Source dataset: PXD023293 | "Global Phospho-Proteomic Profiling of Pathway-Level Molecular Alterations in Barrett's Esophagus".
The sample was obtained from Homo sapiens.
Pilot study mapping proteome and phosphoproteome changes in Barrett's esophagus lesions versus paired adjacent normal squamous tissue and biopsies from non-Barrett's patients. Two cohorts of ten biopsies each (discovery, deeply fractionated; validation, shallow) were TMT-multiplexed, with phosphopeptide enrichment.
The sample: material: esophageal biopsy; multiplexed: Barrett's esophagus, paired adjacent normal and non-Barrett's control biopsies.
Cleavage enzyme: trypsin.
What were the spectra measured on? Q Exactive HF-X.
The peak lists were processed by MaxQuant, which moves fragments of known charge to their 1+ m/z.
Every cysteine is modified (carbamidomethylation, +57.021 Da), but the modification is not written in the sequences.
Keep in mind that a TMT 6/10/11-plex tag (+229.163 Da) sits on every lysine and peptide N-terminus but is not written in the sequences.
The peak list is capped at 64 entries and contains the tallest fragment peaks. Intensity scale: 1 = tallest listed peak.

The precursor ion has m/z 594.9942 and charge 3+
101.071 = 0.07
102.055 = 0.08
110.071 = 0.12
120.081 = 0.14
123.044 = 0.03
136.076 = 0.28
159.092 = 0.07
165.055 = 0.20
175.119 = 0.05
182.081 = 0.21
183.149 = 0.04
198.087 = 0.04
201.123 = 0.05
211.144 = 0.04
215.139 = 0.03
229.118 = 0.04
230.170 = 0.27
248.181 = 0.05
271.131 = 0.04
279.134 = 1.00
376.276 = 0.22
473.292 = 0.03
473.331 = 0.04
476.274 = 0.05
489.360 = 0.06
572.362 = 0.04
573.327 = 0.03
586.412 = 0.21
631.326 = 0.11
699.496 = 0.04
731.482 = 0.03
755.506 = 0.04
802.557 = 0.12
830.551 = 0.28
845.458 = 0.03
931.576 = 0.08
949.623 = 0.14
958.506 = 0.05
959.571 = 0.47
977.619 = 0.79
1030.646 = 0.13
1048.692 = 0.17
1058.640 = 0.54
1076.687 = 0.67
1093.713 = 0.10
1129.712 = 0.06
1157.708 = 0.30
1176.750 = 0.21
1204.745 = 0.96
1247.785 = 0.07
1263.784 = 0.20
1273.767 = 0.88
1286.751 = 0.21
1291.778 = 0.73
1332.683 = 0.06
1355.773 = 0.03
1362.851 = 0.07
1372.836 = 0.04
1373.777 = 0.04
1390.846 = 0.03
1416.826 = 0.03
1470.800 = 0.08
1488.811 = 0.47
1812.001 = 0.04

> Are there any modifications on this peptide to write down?
No.

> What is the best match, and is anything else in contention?
#1 KGWEVVESDLY - 0.99

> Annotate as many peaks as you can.
102.055 → Imm-E
136.076 → Imm-Y
159.092 → Imm-W
182.081 → y1
230.170 → tag ion
931.576 → a4
959.571 → b4
1030.646 → a5
1058.640 → b5
1129.712 → a6
1157.708 → b6
1286.751 → b7
1355.773 → b8-H2O
1373.777 → b8
1470.800 → b9-H2O
1488.811 → b9

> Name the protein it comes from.
NAD(P)H dehydrogenase [quinone] 1 (NQO1, P15559), residues 33 to 43.

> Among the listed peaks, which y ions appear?
y1.